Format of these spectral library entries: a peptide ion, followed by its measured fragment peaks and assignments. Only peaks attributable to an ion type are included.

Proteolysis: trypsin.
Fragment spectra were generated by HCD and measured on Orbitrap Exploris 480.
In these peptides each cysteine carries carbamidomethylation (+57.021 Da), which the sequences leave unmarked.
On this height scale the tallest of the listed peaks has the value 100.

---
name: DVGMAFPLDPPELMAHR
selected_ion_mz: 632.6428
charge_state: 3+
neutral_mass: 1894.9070
ms2:
- [120.081, 9, "imm(F)"]
- [161.074, 5, "GM-28 internal"]
- [175.119, 6, "y1"]
- [183.149, 17, "PL-28 internal"]
- [187.108, 67, "a2"]
- [189.069, 12, "GM internal"]
- [191.118, 5, "AF-28 internal"]
- [203.085, 1, "MA internal"]
- [211.144, 7, "PL internal"]
- [215.103, 19, "b2"]
- [217.134, 3, "FP-28 internal"]
- [219.112, 2, "AF internal"]
- [227.103, 2, "PE internal"]
- [245.128, 3, "FP internal"]
- [260.107, 17, "GMA internal"]
- [272.124, 29, "b3"]
- [288.137, 1, "VGM internal"]
- [312.177, 2, "y2"]
- [316.165, 1, "AFP internal"]
- [324.155, 2, "PPE internal"]
- [326.171, 42, "PLD internal"]
- [358.213, 1, "FPL internal"]
- [383.215, 4, "y3"]
- [403.164, 3, "b4"]
- [423.223, 2, "PLDP internal"]
- [427.221, 12, "y7^2"]
- [446.206, 1, "a5"]
- [473.239, 9, "FPLD internal"]
- [474.201, 5, "b5"]
- [475.747, 60, "y8^2"]
- [514.254, 5, "y4"]
- [533.260, 3, "y9^2"]
- [568.279, 1, "PPELM internal"]
- [603.259, 1, "b6-18"]
- [621.269, 2, "b6"]
- [627.339, 9, "y5"]
- [638.328, 12, "y11^2"]
- [711.864, 3, "y12^2"]
- [756.381, 5, "y6"]
- [853.433, 19, "y7"]
- [933.461, 4, "y8-17"]
- [950.486, 100, "y8"]
- [1065.513, 12, "y9"]
- [1178.595, 4, "y10"]
- [1275.650, 9, "y11"]
Est. probability: 99%

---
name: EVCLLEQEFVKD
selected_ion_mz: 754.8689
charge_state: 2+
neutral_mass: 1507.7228
ms2:
- [120.081, 49, "imm(F)"]
- [133.043, 91, "imm(C(cam))"]
- [201.123, 97, "a2"]
- [211.108, 17, "b2-18"]
- [215.139, 10, "LE-28 internal"]
- [228.171, 11, "VK internal"]
- [229.119, 23, "b2"]
- [240.098, 10, "EQ-18 internal"]
- [243.134, 11, "LE internal"]
- [245.114, 14, "y2-17"]
- [246.128, 43, "CL-28 internal"]
- [258.109, 17, "EQ internal"]
- [262.140, 75, "y2"]
- [274.122, 25, "CL internal"]
- [277.119, 9, "EF internal"]
- [361.209, 16, "y3"]
- [369.141, 14, "EQE-18 internal"]
- [371.139, 100, "b3-18"]
- [387.150, 10, "EQE internal"]
- [387.204, 10, "CLL internal"]
- [389.149, 39, "b3"]
- [405.177, 12, "QEF internal"]
- [484.223, 23, "b4-18"]
- [500.238, 9, "LEQE internal"]
- [502.233, 12, "b4"]
- [508.277, 19, "y4"]
- [516.253, 10, "CLLE internal"]
- [534.220, 10, "EQEF internal"]
- [597.308, 9, "b5-18"]
- [637.319, 14, "y5"]
- [747.372, 23, "y6-18"]
- [748.359, 12, "y6-17"]
- [765.378, 18, "y6"]
- [876.409, 11, "y7-18"]
- [894.420, 50, "y7"]
- [1007.504, 61, "y8"]
- [1120.589, 26, "y9"]
- [1280.619, 23, "y10"]
Est. probability: 99%